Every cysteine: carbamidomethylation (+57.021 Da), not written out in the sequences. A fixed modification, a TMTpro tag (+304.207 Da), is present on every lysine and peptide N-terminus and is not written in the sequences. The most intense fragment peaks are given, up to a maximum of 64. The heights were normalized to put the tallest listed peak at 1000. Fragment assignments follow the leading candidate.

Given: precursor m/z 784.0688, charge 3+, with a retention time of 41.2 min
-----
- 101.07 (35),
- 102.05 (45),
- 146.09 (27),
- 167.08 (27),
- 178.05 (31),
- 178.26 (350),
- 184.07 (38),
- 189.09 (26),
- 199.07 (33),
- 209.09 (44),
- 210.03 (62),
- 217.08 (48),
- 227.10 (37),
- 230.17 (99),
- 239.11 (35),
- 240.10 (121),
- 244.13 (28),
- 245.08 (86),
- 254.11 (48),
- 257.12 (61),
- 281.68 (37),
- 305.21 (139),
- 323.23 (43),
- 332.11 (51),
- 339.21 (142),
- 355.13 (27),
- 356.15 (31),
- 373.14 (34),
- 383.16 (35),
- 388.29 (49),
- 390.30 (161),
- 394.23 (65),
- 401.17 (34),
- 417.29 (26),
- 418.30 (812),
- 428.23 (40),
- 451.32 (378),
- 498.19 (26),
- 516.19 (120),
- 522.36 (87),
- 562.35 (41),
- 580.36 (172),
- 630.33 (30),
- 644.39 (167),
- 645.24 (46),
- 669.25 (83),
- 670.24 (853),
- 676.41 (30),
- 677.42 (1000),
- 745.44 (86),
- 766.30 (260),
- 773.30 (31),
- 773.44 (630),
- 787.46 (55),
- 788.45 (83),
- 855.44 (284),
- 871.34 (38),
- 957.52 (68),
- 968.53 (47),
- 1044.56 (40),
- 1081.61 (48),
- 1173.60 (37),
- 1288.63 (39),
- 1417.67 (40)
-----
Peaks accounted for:
- y(1), 451.32
- y(2), 580.36
- y(3), 677.42
- y(3)++, 339.21
- b(1), 418.30
- b(3), 644.39
- b(4), 773.44
- b(6), 957.52
- b(7), 1044.56
- b(8), 1173.60
- b(9), 1288.63
- b(10), 1417.67
- y(2)-H2O, 562.35
- y(2)-H2O++, 281.68
- y(4)-H2O, 787.46
- y(4)-NH3, 788.45
- y(4)-H2O++, 394.23
- a(1), 390.30
- a(4), 745.44
- internal SE-CO, 189.09
- internal SE-H2O, 199.07
- internal PE-H2O, 209.09
- internal SE, 217.08
- internal PE, 227.10
- internal ED, 245.08
- internal QQ, 257.12
- internal SED, 332.11
- internal DEQ-H2O, 355.13
- internal PEE, 356.15
- internal DEQ, 373.14
- internal EPSS, 401.17
- internal PSSED, 516.19
- internal PSSEDE, 645.24
- Imm-Q, 101.07
- Imm-E, 102.05
- whole tag, 305.21
Top hit: LPEEPSSEDEQQPEK, probability 0.99
PTMs: only the fixed ones
Monoisotopic mass: 2349.1833 Da
Mass error: +0.5 ppm
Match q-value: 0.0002
Protein's organism: Mus musculus
Residues whose order the peaks leave open: P2-E3, P5-S6

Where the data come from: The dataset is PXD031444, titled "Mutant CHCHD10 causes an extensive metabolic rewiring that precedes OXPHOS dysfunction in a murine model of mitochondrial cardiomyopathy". Taxon: Mus musculus. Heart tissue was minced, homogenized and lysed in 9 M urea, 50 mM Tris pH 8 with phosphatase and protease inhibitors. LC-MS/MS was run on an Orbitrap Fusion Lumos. Experimental condition: material: heart. Proteins were proteolysed with trypsin. Run on Orbitrap Fusion Lumos, fragmented with HCD.